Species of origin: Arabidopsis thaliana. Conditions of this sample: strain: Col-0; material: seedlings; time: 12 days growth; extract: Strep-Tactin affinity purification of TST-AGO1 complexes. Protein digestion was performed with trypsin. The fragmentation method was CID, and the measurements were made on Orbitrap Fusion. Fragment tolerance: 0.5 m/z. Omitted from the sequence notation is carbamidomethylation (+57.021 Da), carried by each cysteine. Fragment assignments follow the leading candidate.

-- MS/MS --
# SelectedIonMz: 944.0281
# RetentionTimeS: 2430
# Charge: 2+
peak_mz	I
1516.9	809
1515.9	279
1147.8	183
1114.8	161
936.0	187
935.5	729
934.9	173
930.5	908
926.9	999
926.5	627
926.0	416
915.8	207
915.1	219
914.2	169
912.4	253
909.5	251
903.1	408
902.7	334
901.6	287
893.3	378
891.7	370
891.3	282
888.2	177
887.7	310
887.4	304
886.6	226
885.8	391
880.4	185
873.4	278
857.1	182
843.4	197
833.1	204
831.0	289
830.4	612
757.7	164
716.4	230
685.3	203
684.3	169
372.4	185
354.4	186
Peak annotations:
830.4 → y9
901.6 → y10 +A
1147.8 → y12 +FV
1515.9 → y16
880.4 → y18²⁺ +KD
372.4 → b3 +KKD
887.7 → b8
1114.8 → b11 +VAG
857.1 → b18²⁺
684.3 → y7-H2O
685.3 → y7-NH3
354.4 → b3-H2O
934.9 → precursor-H2O²⁺
Best match: KKDPGTIFVAGATGQAGIR, probability 0.90
Monoisotopic mass: 1886.0374 Da
Precursor error: +2.3 ppm
Share of listed intensity explained: 24%
Cleavages seen: 8 of 18
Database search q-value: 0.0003
Stretches of unproven order: K2-D3, P4-I7, A12-I18